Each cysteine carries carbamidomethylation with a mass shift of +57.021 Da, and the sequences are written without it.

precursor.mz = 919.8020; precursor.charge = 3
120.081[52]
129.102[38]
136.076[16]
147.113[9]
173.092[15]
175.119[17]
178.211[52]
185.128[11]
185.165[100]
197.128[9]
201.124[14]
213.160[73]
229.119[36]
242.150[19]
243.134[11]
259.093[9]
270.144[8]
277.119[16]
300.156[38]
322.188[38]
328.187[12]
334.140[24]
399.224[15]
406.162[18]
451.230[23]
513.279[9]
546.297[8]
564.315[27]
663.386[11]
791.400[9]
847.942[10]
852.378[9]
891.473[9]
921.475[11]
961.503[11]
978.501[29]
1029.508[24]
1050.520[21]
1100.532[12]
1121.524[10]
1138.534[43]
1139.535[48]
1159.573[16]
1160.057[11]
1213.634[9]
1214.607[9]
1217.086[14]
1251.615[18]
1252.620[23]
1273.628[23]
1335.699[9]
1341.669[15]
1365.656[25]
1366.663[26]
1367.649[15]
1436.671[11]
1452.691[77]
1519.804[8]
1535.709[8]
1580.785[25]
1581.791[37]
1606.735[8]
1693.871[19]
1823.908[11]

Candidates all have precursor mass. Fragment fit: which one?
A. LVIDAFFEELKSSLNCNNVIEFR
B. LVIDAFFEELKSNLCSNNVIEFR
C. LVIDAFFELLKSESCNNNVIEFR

B, namely LVIDAFFEELKSNLCSNNVIEFR.

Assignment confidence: very high
Annotated peaks:
185.165 → a2
1452.691 → y12
213.160 → b2
120.081 → immonium F
1139.535 → y9+i
1138.534 → y9
322.188 → y2
300.156 → internal IDA
1581.791 → y13+i
229.119 → internal ID
978.501 → y8
564.315 → y4
1366.663 → y11+i
1365.656 → y11
1580.785 → y13
334.140 → internal DAF
1252.620 → y10+i
451.230 → y3
1693.871 → y14
1251.615 → y10
406.162 → internal FEE
175.119 → y1
277.119 → internal FE
399.224 → internal VIDA
1367.649 → y11+2i
201.124 → internal ID-CO
328.187 → internal VID
243.134 → internal EL
663.386 → y5
259.093 → internal EE
891.473 → y7
546.297 → y4-H2O